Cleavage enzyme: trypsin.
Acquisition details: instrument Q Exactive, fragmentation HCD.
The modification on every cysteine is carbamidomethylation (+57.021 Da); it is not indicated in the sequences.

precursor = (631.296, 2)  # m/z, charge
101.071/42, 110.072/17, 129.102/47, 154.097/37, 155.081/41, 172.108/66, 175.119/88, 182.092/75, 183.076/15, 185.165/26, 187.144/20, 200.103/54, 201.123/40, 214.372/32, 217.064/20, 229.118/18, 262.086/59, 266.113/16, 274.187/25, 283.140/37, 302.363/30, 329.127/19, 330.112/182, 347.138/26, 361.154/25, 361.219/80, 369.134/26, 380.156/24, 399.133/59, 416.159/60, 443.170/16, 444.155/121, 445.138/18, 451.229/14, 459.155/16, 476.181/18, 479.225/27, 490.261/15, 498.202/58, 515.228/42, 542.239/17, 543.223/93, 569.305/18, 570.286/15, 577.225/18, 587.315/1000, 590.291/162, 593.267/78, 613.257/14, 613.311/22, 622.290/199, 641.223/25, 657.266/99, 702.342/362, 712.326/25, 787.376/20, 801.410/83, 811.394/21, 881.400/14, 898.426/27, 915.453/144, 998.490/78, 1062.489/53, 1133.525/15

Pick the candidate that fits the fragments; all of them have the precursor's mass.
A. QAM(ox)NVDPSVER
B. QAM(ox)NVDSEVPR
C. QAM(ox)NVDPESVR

Select C (QAM(ox)NVDPESVR). Number of matched b and y ions: 10 for A, 9 for B and 12 for C.

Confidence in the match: 0.99
Peak labels:
y5 587.315
y6 702.342
parent-H2O^2+ 622.290
b3-NH3 330.112
y8 915.453
b4-NH3 444.155
b6-H2O 657.266
b5-NH3 543.223
y1 175.119
y7 801.410
y3 361.219
y9-CH4SO 998.490
b2-H2O 182.092
a2 172.108
internal M(ox)N 262.086
b2 200.103
y9 1062.489
a1 101.071
b3-CH4SO 283.140
y8-NH3 898.426
b3 347.138
y2 274.187
internal M(ox)NV 361.154
b3-H2O 329.127
internal M(ox)NVD 476.181
y5-H2O 569.305
b5-H2O 542.239
b4-H2O 443.170
y5-NH3 570.286
b2-NH3 183.076
y10 1133.525
y4 490.261